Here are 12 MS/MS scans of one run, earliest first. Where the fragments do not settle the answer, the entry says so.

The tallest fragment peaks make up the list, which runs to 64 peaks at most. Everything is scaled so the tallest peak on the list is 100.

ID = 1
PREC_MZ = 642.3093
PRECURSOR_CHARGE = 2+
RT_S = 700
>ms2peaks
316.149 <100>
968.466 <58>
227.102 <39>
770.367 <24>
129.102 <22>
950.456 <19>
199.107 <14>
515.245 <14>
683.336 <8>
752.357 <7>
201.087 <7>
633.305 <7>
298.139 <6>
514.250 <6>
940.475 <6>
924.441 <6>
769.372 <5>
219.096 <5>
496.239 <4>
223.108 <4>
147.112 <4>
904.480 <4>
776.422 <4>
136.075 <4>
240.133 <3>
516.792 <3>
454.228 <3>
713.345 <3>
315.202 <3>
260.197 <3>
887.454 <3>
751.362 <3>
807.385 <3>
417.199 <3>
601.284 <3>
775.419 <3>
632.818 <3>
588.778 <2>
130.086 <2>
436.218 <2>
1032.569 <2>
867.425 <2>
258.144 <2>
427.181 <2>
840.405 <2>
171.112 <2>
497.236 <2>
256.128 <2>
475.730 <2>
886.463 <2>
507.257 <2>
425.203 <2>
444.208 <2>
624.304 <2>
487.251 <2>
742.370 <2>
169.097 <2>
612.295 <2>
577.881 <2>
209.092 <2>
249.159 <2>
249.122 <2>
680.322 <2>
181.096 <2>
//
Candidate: KEGEAPASPTPEA
Confidence in the match: almost certain
Specificity: one end was not made by the enzyme; Order taken from the database: K1-E2, G3-E4, E12-A13
Assigned peaks: {"169.097": "internal-AP", "171.112": "internal-PT-CO", "181.096": "internal-PT-H2O", "199.107": "internal-PT", "201.087": "y2-H2O", "209.092": "internal-PE-H2O", "219.096": "y2", "227.102": "internal-PE", "240.133": "b2-H2O", "256.128": "internal-PAS", "258.144": "b2", "298.139": "b3-NH3", "316.149": "y3", "417.199": "y4", "425.203": "b9-H2O²⁺", "427.181": "b4-NH3", "444.208": "b4", "454.228": "internal-PASPT", "475.730": "b10-H2O²⁺", "487.251": "a5", "496.239": "y5-H2O", "497.236": "b5-H2O", "514.250": "y5", "515.245": "b5", "588.778": "b12-H2O²⁺", "601.284": "y6", "612.295": "b6", "633.305": "prec-H2O²⁺", "683.336": "b7", "742.370": "a8", "751.362": "y8-H2O", "752.357": "b8-H2O", "769.372": "y8", "770.367": "b8", "840.405": "y9", "867.425": "b9", "940.475": "a10", "950.456": "b10-H2O", "968.466": "b10"}

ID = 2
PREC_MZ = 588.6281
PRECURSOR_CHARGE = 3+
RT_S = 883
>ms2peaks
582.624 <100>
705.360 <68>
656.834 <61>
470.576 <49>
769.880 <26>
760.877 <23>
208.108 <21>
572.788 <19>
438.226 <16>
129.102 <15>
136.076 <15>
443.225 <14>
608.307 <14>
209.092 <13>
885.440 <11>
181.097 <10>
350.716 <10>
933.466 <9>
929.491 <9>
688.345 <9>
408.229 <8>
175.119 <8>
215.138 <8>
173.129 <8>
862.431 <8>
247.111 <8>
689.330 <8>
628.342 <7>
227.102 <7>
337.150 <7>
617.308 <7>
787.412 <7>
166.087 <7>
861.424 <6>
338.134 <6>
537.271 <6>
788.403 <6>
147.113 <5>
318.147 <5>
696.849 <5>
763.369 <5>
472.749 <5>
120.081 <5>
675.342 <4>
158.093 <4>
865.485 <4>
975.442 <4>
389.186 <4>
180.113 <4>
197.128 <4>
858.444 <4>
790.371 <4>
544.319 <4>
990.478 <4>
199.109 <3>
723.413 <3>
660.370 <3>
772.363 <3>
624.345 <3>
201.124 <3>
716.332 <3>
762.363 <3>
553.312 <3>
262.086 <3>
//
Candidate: QPEPPAAEEDRGLQAR
Confidence in the match: almost certain
Specificity: one end was not made by the enzyme; Order taken from the database: Q1-P2, G12-A15
Assigned peaks: {"158.093": "y1-NH3", "175.119": "y1", "199.109": "internal-PE-CO", "208.108": "b2-H2O", "209.092": "b2-NH3", "227.102": "internal-PE", "337.150": "b3-H2O", "338.134": "b3-NH3", "350.716": "y6²⁺", "408.229": "y7²⁺", "470.576": "y13³⁺", "472.749": "y8²⁺", "537.271": "y9²⁺", "544.319": "y5", "572.788": "y10²⁺", "582.624": "prec-H2O³⁺", "608.307": "y11²⁺", "656.834": "y12²⁺", "696.849": "y13-NH3²⁺", "705.360": "y13²⁺", "760.877": "y14-H2O²⁺", "769.880": "y14²⁺"}

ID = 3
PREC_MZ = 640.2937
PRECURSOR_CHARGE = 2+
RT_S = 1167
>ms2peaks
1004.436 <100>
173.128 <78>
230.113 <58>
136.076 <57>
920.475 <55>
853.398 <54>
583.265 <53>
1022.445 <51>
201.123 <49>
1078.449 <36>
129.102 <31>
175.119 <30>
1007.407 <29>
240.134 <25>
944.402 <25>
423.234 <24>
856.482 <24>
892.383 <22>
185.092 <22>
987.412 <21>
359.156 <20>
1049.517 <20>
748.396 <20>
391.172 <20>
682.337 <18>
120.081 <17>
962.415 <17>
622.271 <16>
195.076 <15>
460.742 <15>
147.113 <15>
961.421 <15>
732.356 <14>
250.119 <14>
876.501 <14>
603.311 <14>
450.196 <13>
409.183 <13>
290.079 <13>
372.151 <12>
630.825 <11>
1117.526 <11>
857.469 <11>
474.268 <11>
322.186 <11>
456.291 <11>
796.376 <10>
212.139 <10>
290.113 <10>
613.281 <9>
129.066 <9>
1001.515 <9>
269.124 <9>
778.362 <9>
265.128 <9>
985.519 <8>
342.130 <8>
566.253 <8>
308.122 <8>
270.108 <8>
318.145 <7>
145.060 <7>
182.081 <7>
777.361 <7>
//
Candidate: SLADC[Carbamidomethyl]EEAVER as its M+1 isotope
Confidence in the match: highly likely
Order taken from the database: S1-L2, A8-E10
Assigned peaks: {"173.128": "a2", "175.119": "y1", "201.123": "b2", "474.268": "y4", "603.311": "y5", "732.356": "y6", "892.383": "y7", "1007.407": "y8", "1078.449": "y9"}

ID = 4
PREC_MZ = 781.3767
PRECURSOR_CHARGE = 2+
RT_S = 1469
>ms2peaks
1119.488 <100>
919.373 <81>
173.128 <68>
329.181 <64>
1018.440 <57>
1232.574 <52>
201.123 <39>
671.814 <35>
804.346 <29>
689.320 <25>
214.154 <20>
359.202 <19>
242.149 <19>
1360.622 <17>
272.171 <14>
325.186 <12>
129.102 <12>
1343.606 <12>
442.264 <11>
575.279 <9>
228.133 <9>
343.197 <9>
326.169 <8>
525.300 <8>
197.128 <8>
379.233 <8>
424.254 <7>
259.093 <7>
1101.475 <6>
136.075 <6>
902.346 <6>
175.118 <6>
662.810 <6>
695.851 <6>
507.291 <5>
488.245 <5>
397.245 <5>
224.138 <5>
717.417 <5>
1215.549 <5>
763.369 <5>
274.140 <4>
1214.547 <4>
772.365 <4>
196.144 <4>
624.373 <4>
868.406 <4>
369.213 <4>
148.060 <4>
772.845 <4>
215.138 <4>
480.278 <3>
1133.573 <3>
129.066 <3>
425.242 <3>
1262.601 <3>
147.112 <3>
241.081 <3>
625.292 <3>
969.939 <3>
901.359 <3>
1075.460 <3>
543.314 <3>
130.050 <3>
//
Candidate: TVQLTVDDNSESPR as its M+1 isotope
Confidence in the match: almost certain
Order taken from the database: T1-V2
Assigned peaks: {"173.128": "a2", "175.118": "y1", "197.128": "internal-LT-H2O", "201.123": "b2", "214.154": "internal-QL-CO", "215.138": "internal-LT", "228.133": "internal-VQ", "242.149": "internal-QL", "272.171": "y2", "325.186": "internal-QLT-H2O", "329.181": "b3", "343.197": "internal-QLT", "359.202": "y3", "424.254": "b4-H2O", "425.242": "b4-NH3", "442.264": "b4", "488.245": "y4", "525.300": "b5-H2O", "543.314": "b5", "575.279": "y5", "624.373": "b6-H2O", "671.814": "y12-H2O²⁺", "689.320": "y6", "772.365": "prec-NH3²⁺", "804.346": "y7", "901.359": "y8-H2O", "902.346": "y8-NH3", "919.373": "y8", "1018.440": "y9", "1101.475": "y10-H2O", "1119.488": "y10", "1215.549": "y11-NH3", "1232.574": "y11", "1343.606": "y12-NH3", "1360.622": "y12"}

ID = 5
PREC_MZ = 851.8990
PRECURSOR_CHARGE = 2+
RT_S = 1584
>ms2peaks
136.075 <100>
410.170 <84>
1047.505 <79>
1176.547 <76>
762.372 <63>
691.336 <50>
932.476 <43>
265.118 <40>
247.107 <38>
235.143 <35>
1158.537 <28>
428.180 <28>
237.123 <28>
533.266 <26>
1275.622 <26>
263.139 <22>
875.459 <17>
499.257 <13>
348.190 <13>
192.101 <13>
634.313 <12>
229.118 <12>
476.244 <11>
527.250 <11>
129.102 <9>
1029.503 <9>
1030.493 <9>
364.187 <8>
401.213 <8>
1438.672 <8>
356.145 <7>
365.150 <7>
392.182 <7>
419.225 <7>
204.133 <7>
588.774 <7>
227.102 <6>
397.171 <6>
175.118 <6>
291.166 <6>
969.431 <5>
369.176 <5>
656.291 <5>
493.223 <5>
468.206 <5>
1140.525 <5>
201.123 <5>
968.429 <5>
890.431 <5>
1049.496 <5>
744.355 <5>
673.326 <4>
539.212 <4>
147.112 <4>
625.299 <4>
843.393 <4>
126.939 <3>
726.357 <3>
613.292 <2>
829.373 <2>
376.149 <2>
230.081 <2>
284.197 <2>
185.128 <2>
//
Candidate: YTYVEN[Deamidated]GIAGTGGAGSGK
Confidence in the match: almost certain
Order taken from the database: Y1-T2
Assigned peaks: {"129.102": "y1-H2O", "136.075": "Imm-Y", "147.112": "y1", "185.128": "internal-IA", "201.123": "internal-VE-CO", "204.133": "y2", "229.118": "internal-VE", "235.143": "internal-YV-CO", "237.123": "a2", "247.107": "b2-H2O", "263.139": "internal-YV", "265.118": "b2", "291.166": "y3", "348.190": "y4", "364.187": "internal-TYV", "392.182": "internal-YVE", "401.213": "y5-H2O", "410.170": "b3-H2O", "419.225": "y5", "428.180": "b3", "476.244": "y6", "499.257": "a4", "527.250": "b4", "533.266": "y7", "588.774": "y14²⁺", "634.313": "y8", "656.291": "b5", "673.326": "y9-H2O", "691.336": "y9", "744.355": "y10-H2O", "762.372": "y10", "875.459": "y11", "932.476": "y12", "1047.505": "y13", "1158.537": "y14-H2O", "1176.547": "y14", "1275.622": "y15", "1438.672": "y16"}

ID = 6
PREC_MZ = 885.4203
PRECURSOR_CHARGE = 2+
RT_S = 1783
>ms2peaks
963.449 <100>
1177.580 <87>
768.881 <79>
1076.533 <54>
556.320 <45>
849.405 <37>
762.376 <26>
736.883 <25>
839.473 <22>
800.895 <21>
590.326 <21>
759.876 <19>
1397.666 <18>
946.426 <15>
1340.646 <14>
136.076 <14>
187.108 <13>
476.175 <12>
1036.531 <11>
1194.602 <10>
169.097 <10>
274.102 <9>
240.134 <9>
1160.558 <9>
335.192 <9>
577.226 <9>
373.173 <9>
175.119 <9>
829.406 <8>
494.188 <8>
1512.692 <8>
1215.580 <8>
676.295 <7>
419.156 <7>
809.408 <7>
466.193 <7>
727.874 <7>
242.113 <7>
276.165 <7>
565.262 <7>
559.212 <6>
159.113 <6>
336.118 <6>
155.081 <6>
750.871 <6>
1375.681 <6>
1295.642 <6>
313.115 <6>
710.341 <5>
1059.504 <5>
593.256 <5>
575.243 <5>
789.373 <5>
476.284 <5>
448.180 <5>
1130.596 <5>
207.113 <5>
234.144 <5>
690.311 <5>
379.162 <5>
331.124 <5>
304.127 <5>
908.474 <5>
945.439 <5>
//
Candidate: VSADGYTINSGDNSLTR
Confidence in the match: more likely than not
Assigned peaks: {"136.076": "Imm-Y", "159.113": "a2", "169.097": "b2-H2O", "175.119": "y1", "187.108": "b2", "240.134": "b3-H2O", "274.102": "internal-SAD", "276.165": "y2", "331.124": "internal-SADG", "336.118": "internal-DGY", "373.173": "b4", "476.284": "y4", "565.262": "a6", "575.243": "b6-H2O", "590.326": "y5", "593.256": "b6", "676.295": "b7-H2O", "762.376": "y7", "789.373": "b8-H2O", "849.405": "y8", "945.439": "y9-H2O", "946.426": "y9-NH3", "963.449": "y9", "1059.504": "y10-NH3", "1076.533": "y10", "1160.558": "y11-NH3", "1177.580": "y11", "1340.646": "y12", "1397.666": "y13", "1512.692": "y14"}

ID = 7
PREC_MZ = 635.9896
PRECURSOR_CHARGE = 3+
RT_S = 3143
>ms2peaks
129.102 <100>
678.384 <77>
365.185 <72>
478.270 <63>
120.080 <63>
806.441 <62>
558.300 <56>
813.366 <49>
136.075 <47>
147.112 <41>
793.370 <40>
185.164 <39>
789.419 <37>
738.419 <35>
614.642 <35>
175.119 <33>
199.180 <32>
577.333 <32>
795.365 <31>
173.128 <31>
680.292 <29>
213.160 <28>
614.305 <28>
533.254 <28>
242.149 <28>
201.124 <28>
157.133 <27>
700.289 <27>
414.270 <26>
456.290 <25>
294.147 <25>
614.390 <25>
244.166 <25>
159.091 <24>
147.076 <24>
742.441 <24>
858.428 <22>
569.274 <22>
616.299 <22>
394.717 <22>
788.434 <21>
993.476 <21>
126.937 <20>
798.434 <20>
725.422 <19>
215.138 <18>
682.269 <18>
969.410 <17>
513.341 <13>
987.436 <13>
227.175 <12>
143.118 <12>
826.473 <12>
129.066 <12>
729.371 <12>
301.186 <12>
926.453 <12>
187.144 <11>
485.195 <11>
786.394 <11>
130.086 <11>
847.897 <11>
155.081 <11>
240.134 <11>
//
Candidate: SSPGSQN[Deamidated]GTGLLQTVIAM[Oxidation]K
Confidence in the match: highly likely
Order taken from the database: S1-G4, S5-L11
Assigned peaks: {"129.102": "y1-H2O", "130.086": "y1-NH3", "147.076": "a2", "147.112": "y1", "294.147": "y2", "301.186": "y3-CH4SO", "365.185": "y3", "394.717": "y7-H2O²⁺", "414.270": "y4-CH4SO", "478.270": "y4", "485.195": "internal-PGSQN[Deamidated]", "513.341": "y5-CH4SO", "577.333": "y5", "614.390": "y6-CH4SO", "678.384": "y6", "742.441": "y7-CH4SO", "788.434": "y7-H2O", "789.419": "y15²⁺", "806.441": "y7", "969.410": "b11-H2O", "987.436": "b11"}

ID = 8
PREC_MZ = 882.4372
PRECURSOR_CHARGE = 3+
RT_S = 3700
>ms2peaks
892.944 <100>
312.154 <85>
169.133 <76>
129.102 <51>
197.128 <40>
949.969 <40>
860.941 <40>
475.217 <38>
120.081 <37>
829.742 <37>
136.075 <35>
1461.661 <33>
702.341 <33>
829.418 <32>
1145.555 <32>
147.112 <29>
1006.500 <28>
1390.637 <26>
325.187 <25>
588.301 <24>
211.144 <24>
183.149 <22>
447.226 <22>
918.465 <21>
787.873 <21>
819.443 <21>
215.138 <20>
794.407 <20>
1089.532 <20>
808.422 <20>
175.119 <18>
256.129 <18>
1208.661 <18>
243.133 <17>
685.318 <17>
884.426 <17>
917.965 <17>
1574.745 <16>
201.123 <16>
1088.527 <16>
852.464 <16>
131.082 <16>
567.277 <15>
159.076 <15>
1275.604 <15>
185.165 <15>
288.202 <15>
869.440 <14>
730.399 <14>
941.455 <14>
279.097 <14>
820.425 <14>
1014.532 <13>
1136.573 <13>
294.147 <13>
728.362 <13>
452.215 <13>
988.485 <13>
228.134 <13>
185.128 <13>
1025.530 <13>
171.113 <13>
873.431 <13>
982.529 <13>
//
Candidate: SAPVDYLNPIIADADTGHGGITATM[Oxidation]K as its M+1 isotope
Confidence in the match: almost certain
Order taken from the database: S1-A2, D5-Y6, P9-I10, A14-D15, G17-H18, G19-I21, T22-T24
Assigned peaks: {"129.102": "y1-H2O", "131.082": "a2", "136.075": "Imm-Y", "147.112": "y1", "159.076": "b2", "228.134": "a3", "256.129": "b3", "294.147": "y2", "312.154": "internal-PVD", "325.187": "internal-LNP", "452.215": "b5-H2O", "475.217": "internal-PVDY", "567.277": "y5", "588.301": "internal-PVDYL", "702.341": "internal-PVDYLN", "728.362": "b7-H2O", "787.873": "y16²⁺", "794.407": "y8", "860.941": "y18-CH4SO²⁺", "884.426": "y18-NH3²⁺", "892.944": "y18²⁺", "917.965": "y19-CH4SO²⁺", "918.465": "y19-CH4SO²⁺ iso1", "941.455": "y19-NH3²⁺", "949.969": "y19²⁺", "988.485": "y10", "1006.500": "y20²⁺", "1025.530": "y11-CH4SO", "1089.532": "y11", "1145.555": "y22²⁺", "1275.604": "y13", "1390.637": "y14", "1461.661": "y15", "1574.745": "y16"}

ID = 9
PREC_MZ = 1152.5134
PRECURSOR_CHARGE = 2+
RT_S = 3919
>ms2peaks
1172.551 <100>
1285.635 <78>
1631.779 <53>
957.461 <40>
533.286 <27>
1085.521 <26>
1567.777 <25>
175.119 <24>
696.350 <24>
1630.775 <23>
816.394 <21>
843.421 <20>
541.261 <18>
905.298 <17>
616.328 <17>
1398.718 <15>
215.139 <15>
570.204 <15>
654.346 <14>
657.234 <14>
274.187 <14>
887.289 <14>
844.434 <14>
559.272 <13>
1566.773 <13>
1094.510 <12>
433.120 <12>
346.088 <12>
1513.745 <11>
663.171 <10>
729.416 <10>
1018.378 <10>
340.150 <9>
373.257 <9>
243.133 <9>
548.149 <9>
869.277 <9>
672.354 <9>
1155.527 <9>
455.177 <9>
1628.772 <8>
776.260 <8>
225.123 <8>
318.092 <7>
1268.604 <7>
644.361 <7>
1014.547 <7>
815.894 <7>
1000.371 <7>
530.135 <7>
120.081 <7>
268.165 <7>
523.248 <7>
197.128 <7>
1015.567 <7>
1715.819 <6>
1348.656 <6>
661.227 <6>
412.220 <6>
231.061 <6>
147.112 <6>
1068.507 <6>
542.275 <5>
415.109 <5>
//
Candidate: ELDDDSDDILSQNFYC[Carbamidomethyl]VVR as its M+1 isotope
Confidence in the match: almost certain
Order taken from the database: E1-L2
Assigned peaks: {"120.081": "Imm-F", "175.119": "y1", "215.139": "a2", "225.123": "b2-H2O", "231.061": "internal-DD", "243.133": "b2", "274.187": "y2", "318.092": "internal-DDS", "340.150": "b3-H2O", "346.088": "internal-DDD", "373.257": "y3", "433.120": "internal-DDDS", "455.177": "b4-H2O", "533.286": "y4", "570.204": "b5-H2O", "657.234": "b6-H2O", "696.350": "y5", "843.421": "y6", "887.289": "b8-H2O", "905.298": "b8", "957.461": "y7", "1000.371": "b9-H2O", "1018.378": "b9", "1085.521": "y8", "1155.527": "y9-NH3", "1172.551": "y9", "1268.604": "y10-NH3", "1285.635": "y10", "1398.718": "y11", "1513.745": "y12", "1628.772": "y13", "1715.819": "y14"}

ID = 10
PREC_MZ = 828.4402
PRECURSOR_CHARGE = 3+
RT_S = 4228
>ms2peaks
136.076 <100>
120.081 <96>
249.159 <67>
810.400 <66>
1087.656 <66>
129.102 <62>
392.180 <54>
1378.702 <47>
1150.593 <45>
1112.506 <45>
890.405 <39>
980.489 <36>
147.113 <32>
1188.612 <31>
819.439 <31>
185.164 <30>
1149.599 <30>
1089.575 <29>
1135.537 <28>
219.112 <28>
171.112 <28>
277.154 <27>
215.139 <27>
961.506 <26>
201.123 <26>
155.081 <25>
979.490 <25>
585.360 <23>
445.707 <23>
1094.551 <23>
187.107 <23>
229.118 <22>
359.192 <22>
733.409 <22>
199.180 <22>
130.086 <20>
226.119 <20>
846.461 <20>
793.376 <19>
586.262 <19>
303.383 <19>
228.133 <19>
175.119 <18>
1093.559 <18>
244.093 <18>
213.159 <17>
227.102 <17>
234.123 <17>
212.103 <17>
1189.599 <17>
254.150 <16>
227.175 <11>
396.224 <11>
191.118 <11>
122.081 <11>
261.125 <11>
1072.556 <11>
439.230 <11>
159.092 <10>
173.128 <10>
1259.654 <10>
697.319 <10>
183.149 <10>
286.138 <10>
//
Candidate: IGEDPQGIPNNLM[Oxidation]PYILQVAVGK as its M+1 isotope
Confidence in the match: more likely than not
Assigned peaks: {"129.102": "y1-H2O", "130.086": "y1-NH3", "136.076": "Imm-Y", "147.113": "y1", "171.112": "b2", "187.107": "y2-NH3", "228.133": "internal-AVG", "396.224": "internal-PQGI", "439.230": "internal-IPNN", "586.262": "internal-PNNLM[Oxidation]", "697.319": "b7", "793.376": "b8-NH3", "810.400": "b8", "1087.656": "y10", "1135.537": "b11"}

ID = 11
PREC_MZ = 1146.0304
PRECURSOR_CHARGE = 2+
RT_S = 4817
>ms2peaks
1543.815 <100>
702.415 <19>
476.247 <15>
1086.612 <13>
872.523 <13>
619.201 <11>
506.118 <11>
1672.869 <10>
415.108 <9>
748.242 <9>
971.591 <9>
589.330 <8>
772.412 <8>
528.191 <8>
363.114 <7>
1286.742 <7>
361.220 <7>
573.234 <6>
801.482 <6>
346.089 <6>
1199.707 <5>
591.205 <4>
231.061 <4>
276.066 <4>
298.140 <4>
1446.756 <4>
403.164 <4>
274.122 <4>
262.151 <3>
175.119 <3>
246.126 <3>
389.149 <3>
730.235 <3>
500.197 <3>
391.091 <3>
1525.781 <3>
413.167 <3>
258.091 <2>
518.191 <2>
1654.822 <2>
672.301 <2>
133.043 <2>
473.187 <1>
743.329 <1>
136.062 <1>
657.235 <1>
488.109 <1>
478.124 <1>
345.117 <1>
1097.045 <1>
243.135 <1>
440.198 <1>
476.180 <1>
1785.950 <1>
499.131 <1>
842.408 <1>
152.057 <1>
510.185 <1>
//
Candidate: DDDC[Carbamidomethyl]LEPC[Carbamidomethyl]SLDVAVLIDVSR
Confidence in the match: almost certain
Specificity: one end was not made by the enzyme; Order taken from the database: none
Assigned peaks: {"133.043": "Imm-C(cam)", "175.119": "y1", "231.061": "b2", "243.135": "internal-LE", "246.126": "internal-C[Carbamidomethyl]L-CO", "258.091": "internal-PC[Carbamidomethyl]", "262.151": "y2", "274.122": "internal-C[Carbamidomethyl]L", "276.066": "internal-DC[Carbamidomethyl]", "346.089": "b3", "361.220": "y3", "389.149": "internal-DC[Carbamidomethyl]L", "391.091": "internal-DDC[Carbamidomethyl]", "403.164": "internal-C[Carbamidomethyl]LE", "476.180": "internal-C[Carbamidomethyl]SLD", "476.247": "y4", "478.124": "a4", "488.109": "b4-H2O", "506.118": "b4", "518.191": "internal-DC[Carbamidomethyl]LE", "573.234": "internal-PC[Carbamidomethyl]SLD", "589.330": "y5", "591.205": "a5", "619.201": "b5", "672.301": "internal-PC[Carbamidomethyl]SLDV", "702.415": "y6", "730.235": "b6-H2O", "748.242": "b6", "772.412": "y14²⁺", "801.482": "y7", "872.523": "y8", "971.591": "y9", "1086.612": "y10", "1199.707": "y11", "1286.742": "y12", "1446.756": "y13", "1543.815": "y14", "1672.869": "y15", "1785.950": "y16"}

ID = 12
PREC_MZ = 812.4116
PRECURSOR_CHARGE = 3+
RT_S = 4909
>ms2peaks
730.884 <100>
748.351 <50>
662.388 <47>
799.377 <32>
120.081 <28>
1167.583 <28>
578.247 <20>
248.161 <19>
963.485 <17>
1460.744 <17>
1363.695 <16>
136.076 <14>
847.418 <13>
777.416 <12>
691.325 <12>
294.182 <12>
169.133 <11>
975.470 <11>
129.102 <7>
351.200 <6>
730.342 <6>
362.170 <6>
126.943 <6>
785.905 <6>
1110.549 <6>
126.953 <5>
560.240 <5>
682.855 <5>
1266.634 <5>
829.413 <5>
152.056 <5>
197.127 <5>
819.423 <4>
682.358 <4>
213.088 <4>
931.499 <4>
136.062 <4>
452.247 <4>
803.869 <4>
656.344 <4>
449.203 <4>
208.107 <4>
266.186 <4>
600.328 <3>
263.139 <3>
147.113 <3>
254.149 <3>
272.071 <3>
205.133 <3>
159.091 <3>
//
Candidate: AFE[Methyl]SELGVQPPVGFWDPLGFTK
Confidence in the match: highly likely
Order taken from the database: A1-E3, P17-L18, G19-F20
Assigned peaks: {"120.081": "Imm-F", "129.102": "y1-H2O", "147.113": "y1", "159.091": "Imm-W", "169.133": "internal-PV-CO", "197.127": "internal-PV", "213.088": "internal-DP", "248.161": "y2", "254.149": "internal-PVG", "294.182": "internal-PPV", "351.200": "internal-PPVG", "362.170": "b3", "449.203": "b4", "452.247": "y4", "560.240": "b5-H2O", "578.247": "b5", "662.388": "y6", "682.358": "y12²⁺", "682.855": "y12²⁺ iso1", "691.325": "b6", "730.342": "b7-H2O", "730.884": "y13²⁺", "748.351": "b7", "777.416": "y7", "785.905": "y14-H2O²⁺", "819.423": "a8", "829.413": "b8-H2O", "847.418": "b8", "963.485": "y8", "975.470": "b9", "1110.549": "y9", "1167.583": "y10", "1266.634": "y11", "1363.695": "y12", "1460.744": "y13"}

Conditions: Peptides were produced with trypsin as the protease. For these spectra the fragmentation method was HCD.